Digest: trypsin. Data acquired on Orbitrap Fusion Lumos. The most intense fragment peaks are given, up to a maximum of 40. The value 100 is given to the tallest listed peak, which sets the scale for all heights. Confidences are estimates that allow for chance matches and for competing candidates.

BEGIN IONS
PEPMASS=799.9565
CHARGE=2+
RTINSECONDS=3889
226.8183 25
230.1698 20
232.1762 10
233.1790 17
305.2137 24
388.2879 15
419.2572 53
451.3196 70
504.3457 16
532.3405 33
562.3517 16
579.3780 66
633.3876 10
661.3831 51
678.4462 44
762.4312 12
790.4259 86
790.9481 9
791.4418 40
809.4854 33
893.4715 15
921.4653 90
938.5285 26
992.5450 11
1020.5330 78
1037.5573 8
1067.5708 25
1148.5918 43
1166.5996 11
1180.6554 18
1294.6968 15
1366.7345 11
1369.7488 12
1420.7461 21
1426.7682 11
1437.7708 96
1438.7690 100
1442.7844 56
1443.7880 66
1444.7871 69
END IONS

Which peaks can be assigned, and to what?
451.32 is y1 +K(tmtpro); 579.38 is y2 +Q; 678.45 is y3 +V; 809.49 is y4 +M; 938.53 is y5 +E; 1067.57 is y6 +E; 1180.66 is y7 +L; 419.26 is b1 +(tmtpro)-N; 532.34 is b2 +L; 661.38 is b3 +E; 790.43 is b4 +E; 921.47 is b5 +M; 1020.53 is b6 +V; 1148.59 is b7 +Q; 562.35 is y2-NH3; 504.35 is a2; 633.39 is a3; 762.43 is a4; 893.47 is a5; 992.55 is a6; 790.95 is parent-H2O^2+; 791.44 is parent-NH3^2+; 305.21 is whole tag

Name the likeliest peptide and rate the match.
* (tmtpro)-NLEEMVQK(tmtpro): 99%

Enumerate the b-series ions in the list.
b1, b2, b3, b4, b5, b6 and b7.

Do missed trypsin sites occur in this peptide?
It has none.

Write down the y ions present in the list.
y1, y2, y3, y4, y5, y6 and y7.

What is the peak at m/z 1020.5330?
m/z 1020.5330 is labelled b6, which refers to the first 6 residues (NLEEMV), charge 1+.